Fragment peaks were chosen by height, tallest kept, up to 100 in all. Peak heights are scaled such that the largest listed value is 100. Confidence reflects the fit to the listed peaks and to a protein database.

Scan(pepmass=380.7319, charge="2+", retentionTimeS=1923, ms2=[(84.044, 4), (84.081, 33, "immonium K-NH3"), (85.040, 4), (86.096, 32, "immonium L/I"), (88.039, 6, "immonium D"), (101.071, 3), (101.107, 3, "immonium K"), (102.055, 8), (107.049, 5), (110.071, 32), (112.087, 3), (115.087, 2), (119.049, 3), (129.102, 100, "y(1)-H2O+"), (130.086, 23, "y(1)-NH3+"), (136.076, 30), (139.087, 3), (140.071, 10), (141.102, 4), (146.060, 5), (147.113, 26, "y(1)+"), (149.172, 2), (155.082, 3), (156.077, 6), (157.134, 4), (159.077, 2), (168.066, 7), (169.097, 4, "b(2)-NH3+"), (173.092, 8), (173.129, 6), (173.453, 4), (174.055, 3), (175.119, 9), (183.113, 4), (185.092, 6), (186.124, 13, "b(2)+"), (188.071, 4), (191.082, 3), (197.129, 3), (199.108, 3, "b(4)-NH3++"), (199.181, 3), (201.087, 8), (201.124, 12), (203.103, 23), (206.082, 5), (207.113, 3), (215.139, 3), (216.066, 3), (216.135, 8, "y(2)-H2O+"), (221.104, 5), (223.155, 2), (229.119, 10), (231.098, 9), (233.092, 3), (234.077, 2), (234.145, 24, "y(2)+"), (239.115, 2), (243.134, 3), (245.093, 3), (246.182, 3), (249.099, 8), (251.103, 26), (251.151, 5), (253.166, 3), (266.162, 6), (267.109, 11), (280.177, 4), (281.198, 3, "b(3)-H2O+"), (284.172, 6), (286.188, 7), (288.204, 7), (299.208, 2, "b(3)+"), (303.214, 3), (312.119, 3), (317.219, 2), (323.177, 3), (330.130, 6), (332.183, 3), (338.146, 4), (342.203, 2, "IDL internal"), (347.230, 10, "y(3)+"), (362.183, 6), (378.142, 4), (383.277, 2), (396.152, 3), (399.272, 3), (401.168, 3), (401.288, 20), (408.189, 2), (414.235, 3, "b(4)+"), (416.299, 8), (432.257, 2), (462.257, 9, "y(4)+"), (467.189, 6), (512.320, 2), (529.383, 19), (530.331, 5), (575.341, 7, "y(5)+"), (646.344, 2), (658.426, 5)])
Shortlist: {"GKIDLSK": 0.98}
Modifications: none
Formula: C33H61N9O11
Calculated mass: 759.4491 Da
Precursor error: +0.3 ppm
Share of listed intensity explained: 39%
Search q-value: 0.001
Precursor neutral mass: 759.449 Da
Residues the ladder does not order: G1-K2

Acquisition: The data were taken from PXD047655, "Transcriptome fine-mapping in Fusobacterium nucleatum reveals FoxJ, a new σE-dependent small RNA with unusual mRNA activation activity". Sample species: Fusobacterium nucleatum subsp. nucleatum ATCC 23726. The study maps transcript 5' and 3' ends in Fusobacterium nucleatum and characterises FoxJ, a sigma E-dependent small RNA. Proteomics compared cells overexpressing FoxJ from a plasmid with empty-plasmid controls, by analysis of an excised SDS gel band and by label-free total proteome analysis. Sample details: strain: ATCC 23726; material: cells; genome: NZ_CP028109.1. For digestion, trypsin was used. Setup: Orbitrap Fusion, HCD.